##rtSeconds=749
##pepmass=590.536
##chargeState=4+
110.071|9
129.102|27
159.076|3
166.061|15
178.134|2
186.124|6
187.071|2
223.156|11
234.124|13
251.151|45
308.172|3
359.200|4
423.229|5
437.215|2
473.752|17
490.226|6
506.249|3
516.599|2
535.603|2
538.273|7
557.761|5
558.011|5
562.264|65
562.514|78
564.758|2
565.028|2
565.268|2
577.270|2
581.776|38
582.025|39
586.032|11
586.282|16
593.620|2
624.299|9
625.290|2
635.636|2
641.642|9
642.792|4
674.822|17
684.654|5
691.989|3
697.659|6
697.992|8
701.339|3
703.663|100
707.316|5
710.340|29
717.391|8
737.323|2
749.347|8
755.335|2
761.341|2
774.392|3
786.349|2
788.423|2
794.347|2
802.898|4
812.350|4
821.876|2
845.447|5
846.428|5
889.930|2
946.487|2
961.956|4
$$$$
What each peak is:
110.071  immonium H
159.076  internal TG
186.124  internal GK
187.071  y2-H2O+
223.156  a2+
251.151  b2+
308.172  b3+
359.200  y6++
423.229  y8++
437.215  b4+
473.752  y9++
490.226  y4+
506.249  b11++
516.599  y15+++
535.603  y16+++
538.273  y10++
562.264  y23++++
562.514  y23++++ isotope
586.032  p-H2O++++
586.282  p-NH3++++
593.620  y18+++
624.299  y12++
641.642  y20+++
642.792  b14++
674.822  y13++
684.654  y21+++
701.339  y14-H2O++
703.663  y22+++
707.316  b15++
710.340  y14++
717.391  y6+
737.323  b8-H2O+
749.347  y23+++
755.335  b8+
774.392  y15++
786.349  b17++
788.423  y7+
794.347  b9-H2O+
802.898  y16++
812.350  b9+
821.876  b18++
845.447  y8+
889.930  y18++
946.487  y9+
961.956  y20++
Rank 1: LHGEGSSSGKATGDETGAKVERAD
ID confidence: 99%
PTMs: none | Formula: C94H155N31O40 | Calculated mass: 2358.1048 Da | Share of listed intensity explained: 75% | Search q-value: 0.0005 | Source protein: Small ribosomal subunit protein eS1 (RPS3A, P61247) | Residues: 231-254

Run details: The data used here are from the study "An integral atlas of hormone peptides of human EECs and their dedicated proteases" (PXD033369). Sample species: Homo sapiens. Sample details: genotype: wild type. Sample preparation did not include digestion with a protease. Run on Orbitrap Exploris 480.